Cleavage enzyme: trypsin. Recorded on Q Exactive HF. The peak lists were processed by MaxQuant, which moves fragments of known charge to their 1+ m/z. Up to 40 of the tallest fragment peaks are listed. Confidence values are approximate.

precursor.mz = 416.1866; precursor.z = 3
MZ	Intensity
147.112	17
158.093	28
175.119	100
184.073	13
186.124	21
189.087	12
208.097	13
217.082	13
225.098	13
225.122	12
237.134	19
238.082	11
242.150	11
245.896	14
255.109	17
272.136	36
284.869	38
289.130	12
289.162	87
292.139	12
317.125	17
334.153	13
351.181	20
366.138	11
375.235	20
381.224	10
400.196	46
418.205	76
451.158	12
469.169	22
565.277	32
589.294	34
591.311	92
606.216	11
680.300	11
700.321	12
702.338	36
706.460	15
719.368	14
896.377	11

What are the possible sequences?
NVHSEDFENR
Posterior probability: 99%
Alternative assignments: -

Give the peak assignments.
{"175.12": "y1", "289.16": "y2", "418.21": "y3", "400.20": "y3-H2O", "272.14": "y2-NH3", "565.28": "y4", "158.09": "y1-NH3", "469.17": "internal-HSED", "186.12": "a2", "351.18": "b3", "237.13": "internal-VH", "217.08": "internal-SE", "334.15": "b3-NH3", "225.10": "internal-HS", "189.09": "internal-SE-CO", "680.30": "y5", "896.38": "y7"}

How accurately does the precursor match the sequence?
The theoretical m/z is 416.1864, which gives an error of +0.4 ppm.

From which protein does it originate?
Activity-dependent neuroprotector homeobox protein (ADNP, Q9H2P0), residues 95 to 104.